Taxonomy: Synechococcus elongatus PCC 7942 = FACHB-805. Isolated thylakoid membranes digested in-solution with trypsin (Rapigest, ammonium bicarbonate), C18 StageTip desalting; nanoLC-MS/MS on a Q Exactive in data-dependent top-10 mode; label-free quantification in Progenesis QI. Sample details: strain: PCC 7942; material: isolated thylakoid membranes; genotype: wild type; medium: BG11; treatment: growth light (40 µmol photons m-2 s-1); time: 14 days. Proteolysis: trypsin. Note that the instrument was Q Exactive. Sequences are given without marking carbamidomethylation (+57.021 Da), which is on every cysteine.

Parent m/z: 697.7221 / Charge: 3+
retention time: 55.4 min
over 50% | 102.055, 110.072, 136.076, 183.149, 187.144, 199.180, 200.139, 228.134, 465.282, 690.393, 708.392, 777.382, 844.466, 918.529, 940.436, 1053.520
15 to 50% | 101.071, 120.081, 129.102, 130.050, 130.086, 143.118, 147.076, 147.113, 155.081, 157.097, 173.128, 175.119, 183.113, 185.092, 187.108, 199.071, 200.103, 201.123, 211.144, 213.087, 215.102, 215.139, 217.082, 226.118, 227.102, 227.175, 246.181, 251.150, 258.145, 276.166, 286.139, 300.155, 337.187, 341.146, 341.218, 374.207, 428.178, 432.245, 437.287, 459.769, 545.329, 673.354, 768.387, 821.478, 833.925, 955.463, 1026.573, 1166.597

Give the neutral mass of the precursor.
Result 2090.144 Da; calc: (m/z − 1.00728) × 3.

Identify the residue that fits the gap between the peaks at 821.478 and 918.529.
The interval measures 97.051 and matches proline (P), residue mass 97.053.

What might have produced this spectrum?
TILHPQPGISEPLYLGEVK
Match probability: 99%

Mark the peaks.
918.529 y8, 110.072 imm. H, 136.076 imm. Y, 187.144 a2, 708.392 y6, 465.282 b4, 690.393 b6, 844.466 b8, 102.055 imm. E, 545.329 y5, 432.245 y4, 246.181 y2, 129.102 y1-H2O, 374.207 PLY internal, 459.769 y8^2+, 821.478 y7, 437.287 a4, 147.113 y1, 215.139 b2, 300.155 LGE internal, 101.071 imm. Q, 673.354 PLYLGE internal, 1026.573 b10-H2O, 258.145 GIS internal, 130.086 y1-NH3, 337.187 b6-NH3^2+, 286.139 GEV internal

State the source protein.
Ycf51-like protein (Synpcc7942_1786, Q31MA3), residues 128 to 146.

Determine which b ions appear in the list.
b2, b4, b6 and b8.

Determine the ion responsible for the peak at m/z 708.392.
The peak at m/z 708.392 belongs to y6, i.e. the last 6 residues (YLGEVK), charge 1+.

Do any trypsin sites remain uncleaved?
No missed cleavages.